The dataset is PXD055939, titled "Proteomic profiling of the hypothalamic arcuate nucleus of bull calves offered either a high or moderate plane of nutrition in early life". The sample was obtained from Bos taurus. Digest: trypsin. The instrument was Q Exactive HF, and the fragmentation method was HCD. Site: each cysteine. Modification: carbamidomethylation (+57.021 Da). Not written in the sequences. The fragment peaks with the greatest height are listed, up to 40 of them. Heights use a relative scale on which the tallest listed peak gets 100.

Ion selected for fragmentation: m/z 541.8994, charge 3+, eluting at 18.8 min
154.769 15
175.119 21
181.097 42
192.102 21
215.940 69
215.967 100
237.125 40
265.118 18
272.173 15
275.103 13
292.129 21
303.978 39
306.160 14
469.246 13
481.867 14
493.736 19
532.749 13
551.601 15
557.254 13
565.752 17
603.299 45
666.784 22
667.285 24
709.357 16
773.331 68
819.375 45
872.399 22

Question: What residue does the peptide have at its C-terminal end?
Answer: Arginine, written R.

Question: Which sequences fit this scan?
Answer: YQSDSGNVSENHMR
ID confidence: confident
Alternatives: none in contention

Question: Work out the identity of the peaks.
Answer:
ion	m/z
y6	773.331
y12++ 13C	667.285
y7	872.399
y12++	666.784
b2	292.129
y1	175.119
y10++	565.752
y2	306.160
y4	557.254
b2-NH3	275.103

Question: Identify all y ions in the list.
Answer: y1, y2, y4, y6, y7, y10 and y12.

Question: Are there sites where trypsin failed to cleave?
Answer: It has none.

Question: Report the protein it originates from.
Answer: Cytochrome P450 20A1 (CYP20A1, Q5E980), residues 110 to 123.